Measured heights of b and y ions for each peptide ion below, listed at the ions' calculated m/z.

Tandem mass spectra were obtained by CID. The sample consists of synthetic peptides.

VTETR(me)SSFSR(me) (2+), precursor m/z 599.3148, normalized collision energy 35
[
189.135 ... 4 <y1>
201.123 ... 2 <b2>
276.167 ... 2 <y2>
384.212 ... 2 <y6(2+)>
423.235 ... 3 <y3>
431.214 ... 2 <b4>
434.735 ... 100 <y7(2+)>
461.735 ... 1 <b8(2+)>
499.257 ... 4 <y8(2+)>
505.251 ... 1 <b9(2+)>
510.267 ... 7 <y4>
549.781 ... 2 <y9(2+)>
688.362 ... 2 <b6>
775.394 ... 2 <b7>
922.463 ... 7 <b8>
1009.495 ... 15 <b9>
]

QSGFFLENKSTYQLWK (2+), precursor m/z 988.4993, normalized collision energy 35
[
333.192 ... 27 <y2>
446.276 ... 27 <y3>
574.335 ... 27 <y4>
705.375 ... 18 <y11(2+)>
737.398 ... 27 <y5>
778.909 ... 18 <y12(2+)>
809.383 ... 18 <b7>
822.407 ... 18 <b14(2+)>
838.446 ... 27 <y6>
852.443 ... 18 <y13(2+)>
880.954 ... 82 <y14(2+)>
915.446 ... 45 <b15(2+)>
923.426 ... 9 <b8>
924.470 ... 91 <y15(2+)>
925.478 ... 100 <y7>
1053.573 ... 27 <y8>
1167.616 ... 82 <y9>
1296.658 ... 73 <y10>
1402.664 ... 9 <b12>
1409.742 ... 55 <y11>
1556.811 ... 27 <y12>
1643.806 ... 27 <b14>
]

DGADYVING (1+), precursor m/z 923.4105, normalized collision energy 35
[
359.120 ... 2 <b4>
402.235 ... 3 <y4>
522.183 ... 7 <b5>
565.298 ... 4 <y5>
621.251 ... 74 <b6>
680.325 ... 2 <y6>
734.336 ... 100 <b7>
751.362 ... 2 <y7>
808.384 ... 2 <y8>
848.378 ... 48 <b8>
]

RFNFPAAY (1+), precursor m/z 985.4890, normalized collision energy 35
[
304.177 ... 6 <b2>
324.155 ... 1 <y3>
418.220 ... 19 <b3>
421.208 ... 21 <y4>
565.288 ... 30 <b4>
568.277 ... 9 <y5>
662.341 ... 4 <b5>
682.320 ... 1 <y6>
733.378 ... 22 <b6>
804.415 ... 100 <b7>
829.388 ... 2 <y7>
]

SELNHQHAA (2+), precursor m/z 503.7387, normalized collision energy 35
[
161.092 ... 3 <y2>
217.082 ... 8 <b2>
282.138 ... 2 <y5(2+)>
298.151 ... 4 <y3>
330.166 ... 3 <b3>
339.159 ... 4 <y6(2+)>
395.701 ... 24 <y7(2+)>
423.696 ... 46 <b7(2+)>
426.210 ... 17 <y4>
444.209 ... 5 <b4>
459.215 ... 76 <b8(2+)>
460.223 ... 100 <y8(2+)>
563.268 ... 9 <y5>
581.268 ... 7 <b5>
677.311 ... 7 <y6>
709.326 ... 6 <b6>
790.395 ... 9 <y7>
846.385 ... 8 <b7>
917.422 ... 2 <b8>
]

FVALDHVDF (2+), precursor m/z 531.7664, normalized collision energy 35
[
166.086 ... 4 <y1>
247.144 ... 22 <b2>
281.113 ... 4 <y2>
318.181 ... 6 <b3>
391.713 ... 1 <b7(2+)>
431.265 ... 3 <b4>
449.227 ... 19 <b8(2+)>
458.232 ... 11 <y8(2+)>
517.241 ... 3 <y4>
632.267 ... 9 <y5>
683.351 ... 2 <b6>
745.352 ... 12 <y6>
782.420 ... 8 <b7>
816.389 ... 100 <y7>
897.446 ... 15 <b8>
915.457 ... 2 <y8>
]

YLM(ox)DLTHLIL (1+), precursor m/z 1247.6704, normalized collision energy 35
[
495.329 ... 4 <y4>
596.377 ... 2 <y5>
652.301 ... 1 <b5>
709.461 ... 2 <y6>
890.408 ... 15 <b7>
971.523 ... 1 <y8>
1003.492 ... 80 <b8>
1116.576 ... 100 <b9>
]

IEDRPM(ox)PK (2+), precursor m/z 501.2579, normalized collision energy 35
[
243.134 ... 9 <b2>
244.166 ... 12 <y2>
322.681 ... 24 <y5(2+)>
358.161 ... 12 <b3>
380.195 ... 100 <y6(2+)>
444.716 ... 12 <y7(2+)>
488.254 ... 12 <y4>
514.262 ... 9 <b4>
644.355 ... 18 <y5>
758.350 ... 33 <b6>
759.382 ... 18 <y6>
888.424 ... 6 <y7>
]

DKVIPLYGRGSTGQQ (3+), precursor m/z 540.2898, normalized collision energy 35
[
244.129 ... 1 <b2>
277.171 ... 1 <b5(2+)>
332.156 ... 3 <y3>
333.713 ... 1 <b6(2+)>
415.245 ... 5 <b7(2+)>
433.204 ... 5 <y4>
443.755 ... 2 <b8(2+)>
456.282 ... 5 <b4>
477.225 ... 3 <y9(2+)>
520.236 ... 1 <y5>
521.806 ... 13 <b9(2+)>
553.334 ... 2 <b5>
577.258 ... 2 <y6>
582.294 ... 7 <y11(2+)>
593.833 ... 18 <b11(2+)>
644.356 ... 24 <b12(2+)>
666.419 ... 6 <b6>
672.867 ... 14 <b13(2+)>
688.370 ... 2 <y13(2+)>
736.896 ... 100 <b14(2+)>
790.380 ... 2 <y8>
]

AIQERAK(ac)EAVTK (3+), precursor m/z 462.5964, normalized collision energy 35
[
185.128 ... 6 <b2>
313.187 ... 2 <b3>
420.240 ... 2 <b7(2+)>
442.230 ... 1 <b4>
472.780 ... 2 <y8(2+)>
537.301 ... 14 <y9(2+)>
547.309 ... 1 <y5>
601.330 ... 100 <y10(2+)>
]

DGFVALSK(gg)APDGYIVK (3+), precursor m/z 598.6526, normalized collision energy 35
[
261.668 ... 1 <y4(2+)>
320.124 ... 21 <b3>
359.265 ... 1 <y3>
396.219 ... 44 <y7(2+)>
419.193 ... 14 <b4>
431.737 ... 25 <y8(2+)>
466.745 ... 5 <b8(2+)>
490.230 ... 10 <b5>
502.264 ... 40 <b9(2+)>
522.329 ... 1 <y4>
550.790 ... 3 <b10(2+)>
552.806 ... 8 <y9(2+)>
579.350 ... 7 <y5>
603.314 ... 8 <b6>
608.304 ... 1 <b11(2+)>
636.815 ... 1 <b12(2+)>
652.864 ... 14 <y11(2+)>
688.383 ... 100 <y12(2+)>
690.346 ... 7 <b7>
694.377 ... 6 <y6>
718.346 ... 1 <b13(2+)>
737.917 ... 41 <y13(2+)>
774.888 ... 2 <b14(2+)>
791.430 ... 66 <y7>
811.451 ... 10 <y14(2+)>
824.422 ... 2 <b15(2+)>
839.962 ... 2 <y15(2+)>
862.467 ... 10 <y8>
932.484 ... 6 <b8>
1003.521 ... 13 <b9>
]